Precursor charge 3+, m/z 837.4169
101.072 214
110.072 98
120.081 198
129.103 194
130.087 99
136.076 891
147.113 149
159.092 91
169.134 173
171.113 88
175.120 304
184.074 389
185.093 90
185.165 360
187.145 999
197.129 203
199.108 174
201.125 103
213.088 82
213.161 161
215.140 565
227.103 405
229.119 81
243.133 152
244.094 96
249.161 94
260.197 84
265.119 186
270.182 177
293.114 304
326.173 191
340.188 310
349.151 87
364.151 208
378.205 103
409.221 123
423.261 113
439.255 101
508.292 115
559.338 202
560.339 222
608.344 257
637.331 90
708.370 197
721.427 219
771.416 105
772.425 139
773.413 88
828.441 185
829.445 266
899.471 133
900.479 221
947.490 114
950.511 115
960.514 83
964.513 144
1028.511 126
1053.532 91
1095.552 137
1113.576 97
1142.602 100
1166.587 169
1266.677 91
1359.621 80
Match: VPELLETIQQDMYNKAEVSFR 90%
Calculated monoisotopic mass: 2509.2523 Da; Precursor mass error: -9.3 ppm; Bonds covered: 11 of 20; Taxon: Neurospora crassa; Measured neutral mass: 2509.229 Da
Matched peaks: 101.072 immonium Q, 120.081 immonium F, 136.076 immonium Y, 169.134 a(2), 175.120 y(1), 197.129 b(2), 326.173 b(3), 340.188 internal PEL, 409.221 y(3), 439.255 b(4), 508.292 y(4), 637.331 y(5), 708.370 y(6), 950.511 y(8), 1095.552 y(9)-H2O, 1113.576 y(9), 1266.677 b(11)

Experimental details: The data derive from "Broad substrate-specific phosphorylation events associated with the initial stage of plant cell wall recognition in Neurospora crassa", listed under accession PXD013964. Source species: Neurospora crassa. Sample conditions: strain: FGSC 2489; genotype: wild type; medium: Vogel's salts, pre-grown on 2% sucrose; treatment: D-xylose; dose: 2 mM; time: 2 minute. Enzymatic digestion was performed using trypsin. Tandem mass spectra were obtained on Q Exactive.